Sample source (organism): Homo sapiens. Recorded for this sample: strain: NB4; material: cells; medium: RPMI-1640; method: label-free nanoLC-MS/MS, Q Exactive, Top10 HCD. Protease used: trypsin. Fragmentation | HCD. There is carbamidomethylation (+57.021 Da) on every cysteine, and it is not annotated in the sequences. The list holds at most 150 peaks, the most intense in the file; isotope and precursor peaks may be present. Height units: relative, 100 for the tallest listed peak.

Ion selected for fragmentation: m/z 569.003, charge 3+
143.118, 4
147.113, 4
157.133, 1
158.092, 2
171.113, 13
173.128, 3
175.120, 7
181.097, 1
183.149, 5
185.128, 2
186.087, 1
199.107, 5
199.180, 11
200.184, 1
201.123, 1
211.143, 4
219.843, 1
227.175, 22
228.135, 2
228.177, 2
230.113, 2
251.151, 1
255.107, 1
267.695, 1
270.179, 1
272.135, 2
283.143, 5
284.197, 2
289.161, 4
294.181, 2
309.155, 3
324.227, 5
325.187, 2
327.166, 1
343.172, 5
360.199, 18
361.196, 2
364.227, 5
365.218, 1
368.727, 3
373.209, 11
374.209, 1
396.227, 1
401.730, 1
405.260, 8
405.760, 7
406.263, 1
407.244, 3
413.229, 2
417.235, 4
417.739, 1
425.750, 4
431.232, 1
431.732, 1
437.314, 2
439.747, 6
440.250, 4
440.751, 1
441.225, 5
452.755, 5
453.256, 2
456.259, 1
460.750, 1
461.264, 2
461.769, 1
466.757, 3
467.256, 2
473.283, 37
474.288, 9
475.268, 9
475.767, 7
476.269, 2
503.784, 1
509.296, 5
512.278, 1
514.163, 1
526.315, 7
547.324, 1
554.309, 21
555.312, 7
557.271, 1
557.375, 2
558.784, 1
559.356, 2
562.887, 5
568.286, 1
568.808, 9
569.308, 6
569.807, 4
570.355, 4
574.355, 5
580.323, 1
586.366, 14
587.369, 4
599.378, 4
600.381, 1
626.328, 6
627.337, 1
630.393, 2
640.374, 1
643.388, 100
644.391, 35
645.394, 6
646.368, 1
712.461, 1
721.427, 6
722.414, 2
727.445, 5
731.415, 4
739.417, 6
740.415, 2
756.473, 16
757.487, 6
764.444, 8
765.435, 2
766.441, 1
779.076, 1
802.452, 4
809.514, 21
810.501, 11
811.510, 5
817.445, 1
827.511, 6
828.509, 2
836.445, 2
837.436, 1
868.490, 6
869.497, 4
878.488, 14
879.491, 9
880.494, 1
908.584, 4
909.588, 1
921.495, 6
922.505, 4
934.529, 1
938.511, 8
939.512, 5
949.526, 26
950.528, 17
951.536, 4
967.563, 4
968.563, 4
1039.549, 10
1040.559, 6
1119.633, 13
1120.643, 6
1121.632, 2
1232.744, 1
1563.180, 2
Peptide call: FGVHLPLNALGIIANR
Match probability: 0.99
PTMs: none
Protein's organism: Homo sapiens
Precursor neutral mass: 1703.987 Da
Residues whose order the peaks leave open: F1-H4, P6-L7
Peak annotations: 143.118 = internal LG-CO; 157.133 = internal AL-CO; 158.092 = y1-NH3+; 171.113 = internal LG; 175.120 = y1+; 183.149 = internal LP-CO; 185.128 = internal AL; 186.087 = internal NA; 199.180 = internal II-CO; 200.184 = internal II-CO iso1; 211.143 = internal LP; 227.175 = internal II; 228.135 = internal LN; 228.177 = internal II iso1; 251.151 = internal HL; 272.135 = y2-NH3+; 284.197 = internal LGI; 289.161 = y2+; 324.227 = internal LPL; 325.187 = internal PLN; 343.172 = y3-NH3+; 360.199 = y3+; 396.227 = internal PLNA; 413.229 = a4+; 431.232 = b8-NH3++; 431.732 = b8-NH3++ iso1; 439.747 = b8++; 440.250 = b8++ iso1; 440.751 = b8++ iso2; 441.225 = b4+; 456.259 = y4-NH3+; 466.757 = b9-NH3++; 467.256 = b9-NH3++ iso1; 473.283 = y4+; 474.288 = y4+ iso1; 475.268 = b9++; 475.767 = b9++ iso1; 476.269 = b9++ iso2; 526.315 = a5+; 554.309 = b5+; 555.312 = b5+ iso1; 586.366 = y5+; 587.369 = y5+ iso1; 643.388 = y6+; 644.391 = y6+ iso1; 645.394 = y6+ iso2; 756.473 = y7+; 764.444 = b7+; 827.511 = y8+; 828.509 = y8+ iso1; 878.488 = b8+; 879.491 = b8+ iso1; 880.494 = b8+ iso2; 949.526 = b9+; 950.528 = b9+ iso1; 951.536 = b9+ iso2; 1119.633 = b11+; 1120.643 = b11+ iso1